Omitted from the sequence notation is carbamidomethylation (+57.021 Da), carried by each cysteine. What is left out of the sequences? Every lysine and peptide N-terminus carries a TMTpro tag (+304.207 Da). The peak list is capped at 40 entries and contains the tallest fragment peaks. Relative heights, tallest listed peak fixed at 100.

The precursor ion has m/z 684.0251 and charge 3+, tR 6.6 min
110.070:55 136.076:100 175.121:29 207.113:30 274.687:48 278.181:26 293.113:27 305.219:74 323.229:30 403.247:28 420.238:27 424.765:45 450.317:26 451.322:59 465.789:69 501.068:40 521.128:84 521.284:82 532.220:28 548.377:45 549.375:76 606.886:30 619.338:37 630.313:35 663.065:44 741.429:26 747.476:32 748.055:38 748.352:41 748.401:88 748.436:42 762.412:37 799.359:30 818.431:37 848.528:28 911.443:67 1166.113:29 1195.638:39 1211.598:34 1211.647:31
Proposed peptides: {"EQGYEAYEDLPK": 0.90}
Elemental formula: C80[13C]14H142N16[15N]4O30 | Precursor mass error: -0.8 ppm | Bond coverage: 4 of 11 | Order not fixed by the main ion series: E1-G3, Y4-E5, A6-L10
What each peak is: 136.076 = immonium Y, 911.443 = b5, 451.322 = y1, 274.687 = y2^2, 548.377 = y2, 619.338 = b3

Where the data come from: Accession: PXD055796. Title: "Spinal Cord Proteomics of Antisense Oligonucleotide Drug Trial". The specimen is from Homo sapiens. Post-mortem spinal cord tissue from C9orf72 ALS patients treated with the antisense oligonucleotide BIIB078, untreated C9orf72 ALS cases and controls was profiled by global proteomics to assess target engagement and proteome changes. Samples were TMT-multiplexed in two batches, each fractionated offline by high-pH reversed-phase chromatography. Experimental condition: run type: fraction series; material: spinal cord tissue; extract: high-pH reversed-phase peptide fraction; fraction: 43. Proteolytic enzyme: trypsin. The spectra come from Orbitrap Astral, and fragmentation was by HCD.